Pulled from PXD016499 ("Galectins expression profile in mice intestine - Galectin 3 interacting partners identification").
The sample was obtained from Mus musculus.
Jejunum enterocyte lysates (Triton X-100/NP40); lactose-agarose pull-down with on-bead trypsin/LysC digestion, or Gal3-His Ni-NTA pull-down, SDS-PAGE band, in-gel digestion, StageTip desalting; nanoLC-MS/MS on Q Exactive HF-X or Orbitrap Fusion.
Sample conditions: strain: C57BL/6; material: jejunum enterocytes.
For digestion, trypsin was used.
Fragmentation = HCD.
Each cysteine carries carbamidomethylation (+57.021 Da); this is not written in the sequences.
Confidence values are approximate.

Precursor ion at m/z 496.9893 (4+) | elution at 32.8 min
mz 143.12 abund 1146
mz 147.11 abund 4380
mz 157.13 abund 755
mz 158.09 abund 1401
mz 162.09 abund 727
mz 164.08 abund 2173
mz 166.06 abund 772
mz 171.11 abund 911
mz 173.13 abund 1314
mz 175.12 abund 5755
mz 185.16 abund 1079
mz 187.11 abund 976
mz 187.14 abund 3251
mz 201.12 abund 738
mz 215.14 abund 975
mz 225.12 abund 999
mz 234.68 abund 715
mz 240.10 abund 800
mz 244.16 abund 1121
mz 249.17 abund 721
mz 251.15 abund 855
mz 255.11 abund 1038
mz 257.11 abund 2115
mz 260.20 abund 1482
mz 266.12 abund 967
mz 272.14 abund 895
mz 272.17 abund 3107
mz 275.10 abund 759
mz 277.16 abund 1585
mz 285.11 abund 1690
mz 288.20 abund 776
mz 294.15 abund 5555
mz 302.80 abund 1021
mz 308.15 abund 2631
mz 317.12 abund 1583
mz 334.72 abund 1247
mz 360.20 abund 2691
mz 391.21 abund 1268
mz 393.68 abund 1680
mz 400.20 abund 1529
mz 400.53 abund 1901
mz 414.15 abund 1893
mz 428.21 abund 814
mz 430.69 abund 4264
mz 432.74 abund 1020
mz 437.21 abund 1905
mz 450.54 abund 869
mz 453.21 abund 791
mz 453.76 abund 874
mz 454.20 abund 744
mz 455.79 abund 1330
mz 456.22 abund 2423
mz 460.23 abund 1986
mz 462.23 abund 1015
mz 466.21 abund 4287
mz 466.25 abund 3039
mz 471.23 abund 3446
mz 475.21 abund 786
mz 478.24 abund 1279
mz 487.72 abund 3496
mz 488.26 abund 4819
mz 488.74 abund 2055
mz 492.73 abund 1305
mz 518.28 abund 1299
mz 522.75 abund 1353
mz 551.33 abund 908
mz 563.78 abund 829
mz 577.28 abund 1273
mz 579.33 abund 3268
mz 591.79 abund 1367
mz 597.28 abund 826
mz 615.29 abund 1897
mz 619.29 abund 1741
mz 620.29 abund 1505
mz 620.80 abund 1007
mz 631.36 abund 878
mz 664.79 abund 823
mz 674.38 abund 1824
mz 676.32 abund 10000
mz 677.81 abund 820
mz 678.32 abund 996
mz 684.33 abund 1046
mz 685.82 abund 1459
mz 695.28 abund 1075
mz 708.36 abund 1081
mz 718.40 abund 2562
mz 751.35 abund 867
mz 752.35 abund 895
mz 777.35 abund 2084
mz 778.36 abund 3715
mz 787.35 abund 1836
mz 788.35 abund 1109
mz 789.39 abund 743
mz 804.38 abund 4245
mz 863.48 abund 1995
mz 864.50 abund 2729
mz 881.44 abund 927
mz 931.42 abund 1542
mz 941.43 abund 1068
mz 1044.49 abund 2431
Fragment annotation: y6 = 676.32; y1 = 175.12; y4 = 488.26; b8++ = 466.21; b7++ = 430.69; y7 = 804.38; y8++ = 471.23; y3 = 360.20; b5++ = 308.15; b9 = 1044.49; b12+++ = 456.22; b1 = 164.08; b4-H2O = 460.23; b11+++ = 437.21; b5 = 615.29; y7-NH3 = 787.35; y5 = 619.29; b2 = 277.16; internal-MNA = 317.12; b8 = 931.42; y12++ = 685.82; y1-NH3 = 158.09; b9++ = 522.75; p-NH3++++ = 492.73; b4 = 478.24; b3 = 391.21; y8 = 941.43; internal-HQ = 266.12; y2-NH3 = 272.14; internal-LH = 251.15; b5-H2O = 597.28
Best hit: [+26.0157]-HLNSHMNALHQGMQANR - probable
Modified residues: an acetaldehyde adduct on the N-terminus
Calculated monoisotopic mass: 1983.9268 Da
Mass error: +0.6 ppm
Cleavages seen: 14 of 16
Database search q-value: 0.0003
Source protein: Glucose-6-phosphate 1-dehydrogenase X (G6pdx, Q00612)
Species: Mus musculus
Precursor neutral mass: 1983.928 Da
Order not shown by the fragments: M6-N7, A15-N16